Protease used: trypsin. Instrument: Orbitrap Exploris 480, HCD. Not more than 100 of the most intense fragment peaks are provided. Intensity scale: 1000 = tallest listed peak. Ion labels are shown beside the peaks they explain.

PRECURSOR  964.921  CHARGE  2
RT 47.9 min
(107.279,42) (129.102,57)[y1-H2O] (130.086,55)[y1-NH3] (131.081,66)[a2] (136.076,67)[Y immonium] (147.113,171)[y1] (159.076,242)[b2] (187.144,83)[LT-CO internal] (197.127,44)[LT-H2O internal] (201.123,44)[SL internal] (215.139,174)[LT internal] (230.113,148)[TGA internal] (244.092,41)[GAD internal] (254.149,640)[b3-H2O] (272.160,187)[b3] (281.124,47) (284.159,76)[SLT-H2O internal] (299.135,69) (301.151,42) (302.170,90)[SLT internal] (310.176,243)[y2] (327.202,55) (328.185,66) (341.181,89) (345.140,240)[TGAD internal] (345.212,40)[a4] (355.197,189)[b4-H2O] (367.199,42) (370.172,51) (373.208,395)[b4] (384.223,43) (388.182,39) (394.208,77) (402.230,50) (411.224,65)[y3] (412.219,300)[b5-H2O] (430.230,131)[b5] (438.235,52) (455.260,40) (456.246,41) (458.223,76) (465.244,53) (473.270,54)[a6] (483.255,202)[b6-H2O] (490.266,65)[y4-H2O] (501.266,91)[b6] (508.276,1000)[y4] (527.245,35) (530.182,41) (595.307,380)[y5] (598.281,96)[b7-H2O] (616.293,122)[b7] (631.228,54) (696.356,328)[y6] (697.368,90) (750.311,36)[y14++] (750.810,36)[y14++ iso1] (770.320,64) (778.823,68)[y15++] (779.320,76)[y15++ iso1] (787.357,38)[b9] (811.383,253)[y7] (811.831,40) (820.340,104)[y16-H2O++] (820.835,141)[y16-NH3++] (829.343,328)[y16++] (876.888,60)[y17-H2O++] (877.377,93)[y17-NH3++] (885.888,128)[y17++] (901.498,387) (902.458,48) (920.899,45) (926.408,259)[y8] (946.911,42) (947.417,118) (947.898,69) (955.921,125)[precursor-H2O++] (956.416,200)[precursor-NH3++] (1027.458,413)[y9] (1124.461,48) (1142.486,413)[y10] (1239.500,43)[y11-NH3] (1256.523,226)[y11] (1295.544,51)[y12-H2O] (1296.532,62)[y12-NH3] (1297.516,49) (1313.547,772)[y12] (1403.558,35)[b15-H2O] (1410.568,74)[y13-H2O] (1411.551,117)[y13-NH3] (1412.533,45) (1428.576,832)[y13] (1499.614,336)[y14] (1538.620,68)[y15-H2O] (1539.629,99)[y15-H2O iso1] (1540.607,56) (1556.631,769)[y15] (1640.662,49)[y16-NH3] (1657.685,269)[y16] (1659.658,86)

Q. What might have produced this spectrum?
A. ASLTGADGNDTDDTSPTYK, 99%

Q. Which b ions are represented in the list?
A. b2, b3, b4, b5, b6, b7 and b9.

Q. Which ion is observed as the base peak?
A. Peak m/z 508.276 -> y4: the last 4 residues (PTYK), charge 1+.

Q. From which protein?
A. Putative RNA polymerase-binding protein DksA (DW712_12070, A0A139KN34, Bacteroides intestinalis), residues 35 to 53; it is shared, with other genes numbering 1.